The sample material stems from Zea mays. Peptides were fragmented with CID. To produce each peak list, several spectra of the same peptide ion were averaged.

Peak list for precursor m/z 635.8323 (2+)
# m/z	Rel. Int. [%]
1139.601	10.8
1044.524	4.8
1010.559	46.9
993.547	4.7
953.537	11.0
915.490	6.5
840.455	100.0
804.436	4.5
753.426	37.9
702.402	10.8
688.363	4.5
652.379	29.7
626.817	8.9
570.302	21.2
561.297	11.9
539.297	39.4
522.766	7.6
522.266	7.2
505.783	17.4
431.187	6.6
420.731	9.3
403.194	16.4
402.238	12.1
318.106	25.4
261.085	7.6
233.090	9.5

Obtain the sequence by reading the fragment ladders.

With m/z 635.8323 and charge 2+, the precursor has a neutral mass of 1269.650 Da.

The y-ion series, read from the C-terminus, with a start of 19.018 (water plus a proton):
y? 402.238: +383.220 = unidentified residues
y? 539.297: +137.059 = H
y? 652.379: +113.082 = L/I
y? 753.426: +101.047 = T
y? 840.455: +87.029 = S
y? 953.537: +113.082 = L/I
y? 1010.559: +57.022 = G
y? 1139.601: +129.042 = E
MH+ - last y ion: 131.06 = M

b series from the N-terminal end, starting value H+ (1.007):
b2 261.085: +260.078 = a gap that fits E + M (order open)
b3 318.106: +57.021 = G
b4 431.187: +113.081 = L/I

Partial sequence: MEGLSTLH<383.220>. Read L as L or I.

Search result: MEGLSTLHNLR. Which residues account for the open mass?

383.220 Da is NLR, whose residues add up to 383.228.
Total: 1269.650 Da calculated, 1269.650 Da from the precursor.

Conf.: 99%
Fragment ions: 402.24 y3, 539.30 y4, 652.38 y5, 753.43 y6, 840.46 y7, 420.73 y7(2+), 953.54 y8, 1010.56 y9, 505.78 y9(2+), 1139.60 y10, 570.30 y10(2+), 261.09 b2, 318.11 b3, 431.19 b4, 522.27 y4-NH3, 561.30 y10-H2O(2+), 233.09 a2, 403.19 a4, 626.82 p-H2O(2+)